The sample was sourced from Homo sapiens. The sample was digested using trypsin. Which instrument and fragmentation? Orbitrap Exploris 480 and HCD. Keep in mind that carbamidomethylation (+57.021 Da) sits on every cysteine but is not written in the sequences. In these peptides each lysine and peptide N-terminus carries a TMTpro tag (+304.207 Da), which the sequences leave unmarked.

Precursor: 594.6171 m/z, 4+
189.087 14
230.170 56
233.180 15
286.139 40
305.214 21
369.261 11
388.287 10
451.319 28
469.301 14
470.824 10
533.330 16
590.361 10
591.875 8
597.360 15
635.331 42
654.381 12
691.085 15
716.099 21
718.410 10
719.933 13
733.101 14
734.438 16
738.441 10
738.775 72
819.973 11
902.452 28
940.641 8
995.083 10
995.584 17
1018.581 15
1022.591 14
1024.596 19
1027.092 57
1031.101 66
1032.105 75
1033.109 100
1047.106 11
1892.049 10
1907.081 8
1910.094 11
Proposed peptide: KAEGAQNQGKK, probability 99%
Modified residues: only the fixed ones
Molecular formula: C79[13C]28H183N21[15N]8O29
Precursor mass error: -1.9 ppm
Explained intensity: 20%
Bonds covered: 7 of 10
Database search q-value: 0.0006
Protein's organism: Homo sapiens
Measured neutral mass: 2374.439 Da
Order taken from the database: A2-E3, G4-A5, G9-K10
Explained peaks: 305.21 [intact tag], 369.26 [b1^2], 451.32 [y1], 469.30 [b3^2], 470.82 [y3^2], 533.33 [b5^2], 590.36 [precursor-17^4], 591.88 [y5^2], 597.36 [b6^2], 654.38 [b7^2], 718.41 [b8^2], 719.93 [y8^2], 819.97 [y10^2], 940.64 [y3]